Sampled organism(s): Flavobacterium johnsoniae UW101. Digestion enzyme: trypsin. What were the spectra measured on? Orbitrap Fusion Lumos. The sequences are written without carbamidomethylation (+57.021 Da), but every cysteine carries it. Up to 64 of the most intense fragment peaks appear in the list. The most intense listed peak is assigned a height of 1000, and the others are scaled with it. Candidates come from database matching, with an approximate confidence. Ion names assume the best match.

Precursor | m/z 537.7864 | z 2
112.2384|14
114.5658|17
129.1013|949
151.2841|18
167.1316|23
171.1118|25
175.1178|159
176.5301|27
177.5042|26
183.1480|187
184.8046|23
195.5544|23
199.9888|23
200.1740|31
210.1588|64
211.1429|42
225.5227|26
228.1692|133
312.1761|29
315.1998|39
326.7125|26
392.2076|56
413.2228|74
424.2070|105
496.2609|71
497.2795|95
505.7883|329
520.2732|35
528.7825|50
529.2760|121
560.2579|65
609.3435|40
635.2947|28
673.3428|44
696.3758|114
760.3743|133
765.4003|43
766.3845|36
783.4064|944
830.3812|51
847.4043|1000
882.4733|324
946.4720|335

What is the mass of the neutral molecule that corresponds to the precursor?
1073.558 Da, obtained as 2 × (m/z − 1.00728).

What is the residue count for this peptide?
It has 9 residues.

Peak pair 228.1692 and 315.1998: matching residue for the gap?
The interval measures 87.0306 and matches serine (S), residue mass 87.0320.

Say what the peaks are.
175.12 -> y1; 200.17 -> a2; 210.16 -> b2-H2O; 211.14 -> b2-NH3; 228.17 -> b2; 312.18 -> y2; 315.20 -> b3; 392.21 -> y7-CH4SO(2+); 413.22 -> y3; 424.21 -> y7(2+); 496.26 -> y4-CH4SO; 505.79 -> p-CH4SO(2+); 528.78 -> p-H2O(2+); 529.28 -> p-NH3(2+); 560.26 -> y4; 609.34 -> y5-CH4SO; 673.34 -> y5; 696.38 -> y6-CH4SO; 760.37 -> y6; 783.41 -> y7-CH4SO; 830.38 -> y7-NH3; 847.40 -> y7; 882.47 -> y8-CH4SO; 946.47 -> y8

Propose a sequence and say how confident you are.
KVSSLM[+15.9949]THR
Probability: 99%
Runners-up: none in contention

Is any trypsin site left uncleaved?
1 missed: after K1.

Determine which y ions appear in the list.
y1, y2, y3, y4, y5, y6, y7 and y8.

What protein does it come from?
Hemolysin (Fjoh_0419, A5FMX1), residues 193 to 201.